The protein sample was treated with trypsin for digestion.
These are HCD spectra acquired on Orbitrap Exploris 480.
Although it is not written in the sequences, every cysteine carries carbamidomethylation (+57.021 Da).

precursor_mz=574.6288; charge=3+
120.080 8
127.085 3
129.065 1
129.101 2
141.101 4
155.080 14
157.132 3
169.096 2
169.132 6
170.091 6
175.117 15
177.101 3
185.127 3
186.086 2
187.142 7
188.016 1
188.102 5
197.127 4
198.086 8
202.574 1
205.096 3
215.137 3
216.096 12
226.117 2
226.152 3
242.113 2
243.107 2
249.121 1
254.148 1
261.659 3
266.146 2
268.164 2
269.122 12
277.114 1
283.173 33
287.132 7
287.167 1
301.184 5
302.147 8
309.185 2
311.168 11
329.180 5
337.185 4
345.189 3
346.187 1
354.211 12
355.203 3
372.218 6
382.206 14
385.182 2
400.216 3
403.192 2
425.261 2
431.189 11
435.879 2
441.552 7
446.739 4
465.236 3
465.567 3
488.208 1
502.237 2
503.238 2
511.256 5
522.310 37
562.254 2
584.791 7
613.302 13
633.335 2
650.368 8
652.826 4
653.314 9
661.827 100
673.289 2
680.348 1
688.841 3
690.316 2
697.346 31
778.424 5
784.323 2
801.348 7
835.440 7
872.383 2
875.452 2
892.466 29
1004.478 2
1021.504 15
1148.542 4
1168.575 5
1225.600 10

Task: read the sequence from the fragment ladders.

Precursor: m/z 574.6288; charge: 3+; neutral mass: 1720.865 Da.

Take water plus a proton (19.018) as the start and read the y series from the C-terminus:
y1 175.117: +156.099 = R
y3 425.261: +250.144 = a mass that would fit H + L/I
y4 522.310: +97.049 = P
y5 650.368: +128.058 = Q
y6 778.424: +128.056 = Q
y7 835.440: +57.016 = G
y8 892.466: +57.026 = G
y9 1021.504: +129.038 = E
y10 1168.575: +147.071 = F
y11 1225.600: +57.025 = G
Spacing between the final y ion and MH+: 496.27 = unidentified residues

b-ion ladder, read starting at the N-terminus, from a single proton (1.007):
b? 216.096: +215.089 = a mass that would fit N + T, or Q + S
b? 329.180: +113.084 = L/I
b? 400.216: +71.036 = A

Between the cleavages of b 400.216 and y 1225.600, by the precursor mass: 97.06 = P

What the steps support is (215.089 Da)LAPGFEGGQQP(250.144 Da)R; they leave the rest open. L = Leu or Ile.

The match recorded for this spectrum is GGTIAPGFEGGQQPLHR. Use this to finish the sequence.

GGT accounts for the 215.089 gap (calc. 215.091).
LH accounts for the 250.144 gap (calc. 250.143).
Peptide mass: 1720.865 Da (calculated).

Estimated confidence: 99%
Annotated peaks:
y1 +R: 175.12
y3 +LH: 425.26
y4 +P: 522.31
y4(2+): 261.66
y5 +Q: 650.37
y6 +Q: 778.42
y7 +G: 835.44
y8 +G: 892.47
y8(2+): 446.74
y9 +E: 1021.50
y9(2+): 511.26
y10 +F: 1168.58
y10(2+): 584.79
y11 +G: 1225.60
y11(2+): 613.30
y12(2+) +P: 661.83
y13(2+) +A: 697.35
b3 +GGT: 216.10
b4 +I: 329.18
b5 +A: 400.22
y5-NH3: 633.34
y9-NH3: 1004.48
y12-H2O(2+): 652.83
y12-NH3(2+): 653.31
b3-H2O: 198.09
b4-H2O: 311.17
b5-H2O: 382.21
a3: 188.10
a4: 301.18
a5: 372.22
internal-PG-CO: 127.09
internal-AP-CO: 141.10
internal-PG: 155.08
internal-IA-CO: 157.13
internal-AP: 169.10
internal-GF-CO: 177.10
internal-IA: 185.13
internal-GQ: 186.09
internal-TI-CO: 187.14
internal-TI-H2O: 197.13
internal-GF: 205.10
internal-TI: 215.14
internal-QP: 226.12
internal-GGQ: 243.11
internal-FE-CO: 249.12
internal-FE: 277.11
internal-PGF: 302.15
internal-PGFE: 431.19
internal-PGFEG: 488.21
Imm-F: 120.08